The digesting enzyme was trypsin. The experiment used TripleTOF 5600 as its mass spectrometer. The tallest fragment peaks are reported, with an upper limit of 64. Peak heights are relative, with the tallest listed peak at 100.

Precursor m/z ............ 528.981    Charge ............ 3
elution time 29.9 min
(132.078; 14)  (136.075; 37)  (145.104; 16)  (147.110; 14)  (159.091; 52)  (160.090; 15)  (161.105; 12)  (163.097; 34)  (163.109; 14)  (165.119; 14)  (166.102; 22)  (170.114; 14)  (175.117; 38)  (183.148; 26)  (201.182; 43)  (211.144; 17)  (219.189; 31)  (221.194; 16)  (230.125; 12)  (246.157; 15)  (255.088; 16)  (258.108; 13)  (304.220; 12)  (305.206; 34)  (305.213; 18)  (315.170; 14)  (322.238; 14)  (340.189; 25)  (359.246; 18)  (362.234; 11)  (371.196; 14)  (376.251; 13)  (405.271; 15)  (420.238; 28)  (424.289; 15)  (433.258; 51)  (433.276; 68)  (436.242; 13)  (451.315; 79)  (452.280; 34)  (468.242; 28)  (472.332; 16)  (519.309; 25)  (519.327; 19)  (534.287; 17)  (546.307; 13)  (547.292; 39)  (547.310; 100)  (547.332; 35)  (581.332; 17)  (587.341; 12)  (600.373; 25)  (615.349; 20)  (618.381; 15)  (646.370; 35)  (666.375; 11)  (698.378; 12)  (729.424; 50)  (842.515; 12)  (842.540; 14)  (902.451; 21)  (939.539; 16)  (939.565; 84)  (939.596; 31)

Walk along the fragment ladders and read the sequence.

Converting the precursor at m/z 528.981 (3+) to neutral mass gives 1583.921 Da.

y series (read from the C-terminus; start 19.018, water plus a proton):
y1 175.117: +156.099 = R
y2 246.157: +71.040 = A
y3 359.246: +113.089 = L/I
y4 472.332: +113.086 = L/I
y5 600.373: +128.041 = Q
y6 729.424: +129.051 = E
y7 842.515: +113.091 = L/I
y8 939.565: +97.050 = P
From the last y ion to the whole peptide (MH+): 645.36 = residues not identified by this step

b ladder from the N-terminus, baseline proton = 1.007:
b1 433.276: +432.269 = Q with the terminal +304.21
b2 547.310: +114.034 = N
b3 646.370: +99.060 = V

The match is the peptide (+304.21)-QNVPIEQLIAR. Its calculated mass is 1583.930 Da. Caveat: nothing in these steps tells L from I.

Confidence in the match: confident
Identified fragments: 547.31: b_2, 939.57: y_8, 433.28: b_1, 729.42: y_6, 175.12: y_1, 646.37: b_3, 600.37: y_5, 340.19: internal PIE, 519.33: a_2, 359.25: y_3, 305.21: cleaved tag, 581.33: internal PIEQL, 472.33: y_4, 618.38: a_3, 246.16: y_2, 405.27: a_1, 371.20: internal IEQ, 842.52: y_7